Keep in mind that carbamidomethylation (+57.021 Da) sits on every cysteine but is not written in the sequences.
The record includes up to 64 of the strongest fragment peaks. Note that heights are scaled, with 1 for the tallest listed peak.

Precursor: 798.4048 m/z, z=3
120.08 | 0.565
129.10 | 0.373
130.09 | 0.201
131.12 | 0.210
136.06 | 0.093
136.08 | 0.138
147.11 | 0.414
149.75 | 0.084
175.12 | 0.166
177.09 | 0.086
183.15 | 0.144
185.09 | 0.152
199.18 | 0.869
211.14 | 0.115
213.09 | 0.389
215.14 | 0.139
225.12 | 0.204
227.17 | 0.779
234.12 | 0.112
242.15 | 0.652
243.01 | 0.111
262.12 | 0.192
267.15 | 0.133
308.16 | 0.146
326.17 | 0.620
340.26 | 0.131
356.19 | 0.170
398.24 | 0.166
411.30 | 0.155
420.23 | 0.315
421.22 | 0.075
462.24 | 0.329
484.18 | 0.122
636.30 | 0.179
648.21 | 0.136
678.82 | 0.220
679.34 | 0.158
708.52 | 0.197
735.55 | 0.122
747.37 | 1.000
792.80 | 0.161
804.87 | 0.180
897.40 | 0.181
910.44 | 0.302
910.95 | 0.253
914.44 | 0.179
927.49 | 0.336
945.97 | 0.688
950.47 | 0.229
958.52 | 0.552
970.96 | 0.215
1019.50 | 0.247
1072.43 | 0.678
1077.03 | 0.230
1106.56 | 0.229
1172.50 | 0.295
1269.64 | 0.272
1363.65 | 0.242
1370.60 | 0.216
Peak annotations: 120.08 (imm(F)), 129.10 (y1-18), 130.09 (y1-17), 147.11 (y1), 225.12 (b2-17), 242.15 (b2), 356.19 (b3), 420.23 (y3), 636.30 (y5), 897.40 (y7), 945.97 (y17^2), 1019.50 (y18^2)
Proposed sequence: IQNFAGGEVDRPIVNFSECLK (0.90)
Modified residues: only the fixed ones
Mass error: +3.4 ppm
Share of listed intensity explained: 26%
Cleavages seen: 7 of 20
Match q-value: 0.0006
Protein's organism: Apis mellifera
Neutral mass: 2392.193 Da
Residues whose order the peaks leave open: I1-Q2, A5-V14, N15-F16, S17-E18, C19-L20

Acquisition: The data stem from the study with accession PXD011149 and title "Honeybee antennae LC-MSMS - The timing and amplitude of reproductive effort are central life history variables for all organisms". Organism of origin: Apis mellifera. Enzyme used for proteolysis: trypsin. The experiment used Q Exactive as its mass spectrometer.